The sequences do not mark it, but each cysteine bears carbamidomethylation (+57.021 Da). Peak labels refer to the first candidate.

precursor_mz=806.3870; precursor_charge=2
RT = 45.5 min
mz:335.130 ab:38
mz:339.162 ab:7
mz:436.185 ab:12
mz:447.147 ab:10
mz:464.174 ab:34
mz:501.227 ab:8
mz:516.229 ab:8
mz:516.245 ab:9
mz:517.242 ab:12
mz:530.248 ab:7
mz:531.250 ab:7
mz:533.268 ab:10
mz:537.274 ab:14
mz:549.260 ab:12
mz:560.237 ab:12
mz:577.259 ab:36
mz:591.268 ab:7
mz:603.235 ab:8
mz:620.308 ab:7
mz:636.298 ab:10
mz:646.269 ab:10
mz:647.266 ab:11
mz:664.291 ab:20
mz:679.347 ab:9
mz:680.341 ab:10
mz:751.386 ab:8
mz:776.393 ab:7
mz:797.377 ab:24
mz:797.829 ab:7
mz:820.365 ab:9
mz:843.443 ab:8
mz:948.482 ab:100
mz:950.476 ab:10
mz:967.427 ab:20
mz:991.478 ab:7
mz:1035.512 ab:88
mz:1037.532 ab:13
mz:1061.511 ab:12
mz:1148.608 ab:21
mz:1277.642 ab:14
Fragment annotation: y4 at 537.274 | y6 +AA at 679.347 | y9 +PTA at 948.482 | y10 +S at 1035.512 | y11 +L at 1148.608 | y12 +E at 1277.642 | b3 +NGY at 335.130 | b4 +E at 464.174 | b5 +L at 577.259 | b6 +S at 664.291 | b4-NH3 at 447.147 | b5-NH3 at 560.237 | b6-H2O at 646.269 | b6-NH3 at 647.266 | a5 at 549.260 | a6 at 636.298 | precursor-H2O++ at 797.377
Likeliest peptide: NGYELSPTAAANFTR
Confidence: high, 90%
Formula: C70H106N20O24
Calculated monoisotopic mass: 1610.7689 Da
Backbone bonds with an ion: 6 of 14
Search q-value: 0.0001
From protein: Proteasome subunit beta type-2 (PSMB2, P49721)
Residues: 71-85
Organism: Homo sapiens
Residues the ladder does not order: N1-Y3, P7-A9, N12-R15

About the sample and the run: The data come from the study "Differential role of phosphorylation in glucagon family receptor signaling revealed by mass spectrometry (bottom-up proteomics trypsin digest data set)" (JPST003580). In terms of species, the sample is from Homo sapiens. Sample conditions: strain: FreeStyle 293-F; material: cells; treatment: vehicle (DMSO); time: 10 min. Protease used: trypsin.